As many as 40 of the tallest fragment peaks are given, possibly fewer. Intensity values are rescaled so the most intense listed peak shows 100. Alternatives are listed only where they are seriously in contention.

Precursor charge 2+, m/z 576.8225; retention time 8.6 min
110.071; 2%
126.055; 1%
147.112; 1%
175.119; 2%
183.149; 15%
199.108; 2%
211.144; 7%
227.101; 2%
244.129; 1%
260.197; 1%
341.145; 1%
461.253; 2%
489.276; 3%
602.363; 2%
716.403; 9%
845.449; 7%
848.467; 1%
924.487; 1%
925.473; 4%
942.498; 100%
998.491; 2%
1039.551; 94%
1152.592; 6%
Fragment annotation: 175.119 is y1, 489.276 is y4, 602.363 is y5, 716.403 is y6, 845.449 is y7, 942.498 is y8, 1039.551 is y9, 211.144 is b2, 924.487 is y8-H2O, 925.473 is y8-NH3, 183.149 is a2, 199.108 is int PE-CO, 227.101 is int PE, 341.145 is int PEN
Top hit: LPPENLSNLR - very high
PTMs: none
Formula: C50H85N15O16
Theoretical neutral mass: 1151.6299 Da
Mass error: +0.5 ppm
Intensity explained: 93%
Observed mass: 1151.630 Da
Residues the ladder does not order: S7-L9

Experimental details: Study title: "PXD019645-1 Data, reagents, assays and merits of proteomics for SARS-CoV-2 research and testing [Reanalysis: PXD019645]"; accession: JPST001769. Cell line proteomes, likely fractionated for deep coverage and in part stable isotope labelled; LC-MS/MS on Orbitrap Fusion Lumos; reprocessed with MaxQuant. Peptides were generated by digestion with trypsin. Spectra from Orbitrap Fusion Lumos.